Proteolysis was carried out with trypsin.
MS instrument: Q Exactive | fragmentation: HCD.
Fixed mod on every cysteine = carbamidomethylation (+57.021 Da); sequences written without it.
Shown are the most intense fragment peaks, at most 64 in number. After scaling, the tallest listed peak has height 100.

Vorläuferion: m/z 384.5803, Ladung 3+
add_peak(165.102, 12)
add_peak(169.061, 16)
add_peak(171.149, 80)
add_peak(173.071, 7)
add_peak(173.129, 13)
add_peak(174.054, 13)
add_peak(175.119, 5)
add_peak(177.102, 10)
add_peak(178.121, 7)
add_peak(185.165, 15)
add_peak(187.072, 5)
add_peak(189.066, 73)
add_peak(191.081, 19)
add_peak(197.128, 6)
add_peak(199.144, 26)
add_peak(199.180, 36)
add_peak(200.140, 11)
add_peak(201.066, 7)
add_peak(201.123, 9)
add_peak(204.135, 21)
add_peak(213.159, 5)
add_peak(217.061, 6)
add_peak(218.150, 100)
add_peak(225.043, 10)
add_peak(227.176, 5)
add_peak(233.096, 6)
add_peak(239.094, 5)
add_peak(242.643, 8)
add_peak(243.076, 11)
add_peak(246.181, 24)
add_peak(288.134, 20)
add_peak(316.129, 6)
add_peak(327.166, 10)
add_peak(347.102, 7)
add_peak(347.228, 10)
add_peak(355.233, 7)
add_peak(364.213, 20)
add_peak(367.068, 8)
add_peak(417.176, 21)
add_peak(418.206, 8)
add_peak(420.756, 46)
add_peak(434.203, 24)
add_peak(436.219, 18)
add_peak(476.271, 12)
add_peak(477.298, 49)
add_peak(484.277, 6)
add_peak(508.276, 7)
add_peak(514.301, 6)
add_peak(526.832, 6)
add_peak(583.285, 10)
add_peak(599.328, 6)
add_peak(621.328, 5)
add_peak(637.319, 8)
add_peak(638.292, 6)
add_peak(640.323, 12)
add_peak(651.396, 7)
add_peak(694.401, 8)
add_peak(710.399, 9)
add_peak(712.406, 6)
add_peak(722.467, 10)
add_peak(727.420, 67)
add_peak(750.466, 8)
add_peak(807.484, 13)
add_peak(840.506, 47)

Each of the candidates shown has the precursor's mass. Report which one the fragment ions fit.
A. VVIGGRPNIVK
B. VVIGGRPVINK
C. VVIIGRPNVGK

VVIIGRPNVGK, option C. Matched b and y ions: 6 for A, 5 for B and 9 for C.

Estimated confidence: 98%
Assigned peaks: 204.135 [y2+] | 514.301 [y5+] | 727.420 [y7+] | 364.213 [y7++] | 840.506 [y8+] | 420.756 [y8++] | 477.298 [y9++] | 526.832 [y10++] | 199.144 [b2+] | 710.399 [y7-NH3+] | 171.149 [a2+]